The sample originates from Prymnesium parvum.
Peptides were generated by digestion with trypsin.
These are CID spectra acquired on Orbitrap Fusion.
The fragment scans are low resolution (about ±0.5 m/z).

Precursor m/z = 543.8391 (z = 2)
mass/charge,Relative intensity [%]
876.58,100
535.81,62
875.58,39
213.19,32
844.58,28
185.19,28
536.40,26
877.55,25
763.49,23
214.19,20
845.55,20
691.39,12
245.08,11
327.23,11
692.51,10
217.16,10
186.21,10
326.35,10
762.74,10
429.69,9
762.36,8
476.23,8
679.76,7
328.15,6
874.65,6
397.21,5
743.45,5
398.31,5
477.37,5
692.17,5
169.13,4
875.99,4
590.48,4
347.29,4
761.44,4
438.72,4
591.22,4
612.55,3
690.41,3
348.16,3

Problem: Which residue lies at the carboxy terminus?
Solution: K, that is, lysine.

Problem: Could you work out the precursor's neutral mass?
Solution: Result 1085.664 Da; calc: (m/z − 1.00728) × 2.

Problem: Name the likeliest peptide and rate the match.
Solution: VILATLESIK (high)

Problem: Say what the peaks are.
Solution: 347.29 [y3], 476.23 [y4], 690.41 [y6], 761.44 [y7], 874.65 [y8], 213.19 [b2], 326.35 [b3], 397.21 [b4], 743.45 [y7-18], 185.19 [a2], 535.81 [p-17(2+)]

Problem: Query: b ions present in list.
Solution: b2, b3 and b4.

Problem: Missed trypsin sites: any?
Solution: Zero missed sites.

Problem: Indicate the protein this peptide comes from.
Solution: methionine adenosyltransferase (AB1Y20_005107, A0AB34J5M7), residues 257 to 266.